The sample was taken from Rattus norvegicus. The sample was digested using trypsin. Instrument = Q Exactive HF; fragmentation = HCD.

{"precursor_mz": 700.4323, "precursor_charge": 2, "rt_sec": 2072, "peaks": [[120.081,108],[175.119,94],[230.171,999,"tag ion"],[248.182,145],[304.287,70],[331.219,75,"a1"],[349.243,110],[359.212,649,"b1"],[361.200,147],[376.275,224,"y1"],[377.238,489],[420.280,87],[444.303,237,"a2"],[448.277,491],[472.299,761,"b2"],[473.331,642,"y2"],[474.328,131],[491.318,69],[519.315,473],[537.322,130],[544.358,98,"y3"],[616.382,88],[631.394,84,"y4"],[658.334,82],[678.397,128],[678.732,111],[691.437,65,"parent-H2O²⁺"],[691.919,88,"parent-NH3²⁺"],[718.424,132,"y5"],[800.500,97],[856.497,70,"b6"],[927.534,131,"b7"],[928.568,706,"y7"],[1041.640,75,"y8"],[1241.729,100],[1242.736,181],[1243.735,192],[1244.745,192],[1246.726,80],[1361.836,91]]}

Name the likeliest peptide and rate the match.
[TMT6plex]-EIPLSSAPK[TMT6plex] - 0.99

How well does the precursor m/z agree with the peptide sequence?
The calculated m/z comes out at 700.4317, for an error of +0.9 ppm.

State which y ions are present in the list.
y1, y2, y3, y4, y5, y7 and y8.